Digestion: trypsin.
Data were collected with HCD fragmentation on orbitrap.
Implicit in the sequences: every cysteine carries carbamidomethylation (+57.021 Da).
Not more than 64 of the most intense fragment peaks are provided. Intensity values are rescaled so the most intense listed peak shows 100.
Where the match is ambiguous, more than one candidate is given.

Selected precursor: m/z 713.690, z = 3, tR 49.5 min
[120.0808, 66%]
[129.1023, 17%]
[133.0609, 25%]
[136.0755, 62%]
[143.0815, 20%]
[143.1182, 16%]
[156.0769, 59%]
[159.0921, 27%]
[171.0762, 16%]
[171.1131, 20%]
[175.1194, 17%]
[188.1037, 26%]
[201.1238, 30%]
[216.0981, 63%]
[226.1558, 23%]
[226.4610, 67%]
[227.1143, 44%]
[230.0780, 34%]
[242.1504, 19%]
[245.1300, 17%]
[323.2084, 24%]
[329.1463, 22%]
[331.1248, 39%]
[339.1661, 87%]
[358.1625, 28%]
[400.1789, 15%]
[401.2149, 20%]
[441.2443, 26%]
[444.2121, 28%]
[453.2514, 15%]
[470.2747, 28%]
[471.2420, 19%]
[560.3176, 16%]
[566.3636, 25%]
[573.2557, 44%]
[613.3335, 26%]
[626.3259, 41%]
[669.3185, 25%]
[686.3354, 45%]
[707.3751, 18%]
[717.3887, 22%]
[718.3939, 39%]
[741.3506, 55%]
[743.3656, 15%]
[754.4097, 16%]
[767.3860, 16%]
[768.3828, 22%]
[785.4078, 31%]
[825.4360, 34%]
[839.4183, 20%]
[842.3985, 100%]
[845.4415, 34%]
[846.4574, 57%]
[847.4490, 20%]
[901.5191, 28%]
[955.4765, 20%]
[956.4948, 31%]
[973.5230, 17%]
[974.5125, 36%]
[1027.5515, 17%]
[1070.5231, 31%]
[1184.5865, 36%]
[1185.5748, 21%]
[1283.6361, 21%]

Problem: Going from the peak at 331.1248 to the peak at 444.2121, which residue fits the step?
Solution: Peak-to-peak difference 113.0873; matches leucine or isoleucine (L/I), residue mass 113.0841.

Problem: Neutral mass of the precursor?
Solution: Take the m/z, subtract 1.00728, multiply what remains by 3, and you get 2138.048 Da.

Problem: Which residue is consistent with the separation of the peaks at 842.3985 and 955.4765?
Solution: Here the gap is 113.0780, a match for leucine or isoleucine (L/I) with its residue mass of 113.0841.

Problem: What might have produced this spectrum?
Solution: NTDIEIVAVNDLTDNATLAH
P(correct): 99%
Alternatives: nothing close

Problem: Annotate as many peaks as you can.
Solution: y8+ at 842.40; b2+ at 216.10; y1+ at 156.08; y7+ at 741.35; b6+ at 686.34; b5+ at 573.26; y2+ at 227.11; y6+ at 626.33; b3+ at 331.12; b11+ at 1184.59; b7+ at 785.41; y10+ at 1070.52; internal DIE at 358.16; b4+ at 444.21; a2+ at 188.10; y4+ at 441.24; b6-NH3+ at 669.32; internal VND at 329.15; b7-NH3+ at 768.38; y12+ at 1283.64; b8-NH3+ at 839.42; y9+ at 955.48; internal DIEI at 471.24; b7-H2O+ at 767.39

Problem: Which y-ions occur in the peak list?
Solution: y1, y2, y4, y6, y7, y8, y9, y10 and y12.

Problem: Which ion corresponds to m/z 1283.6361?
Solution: Assignment for m/z 1283.6361: y12+, i.e. the last 12 residues (VNDLTDNATLAH), charge 1+.

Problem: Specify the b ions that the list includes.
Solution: b2, b3, b4, b5, b6, b7 and b11.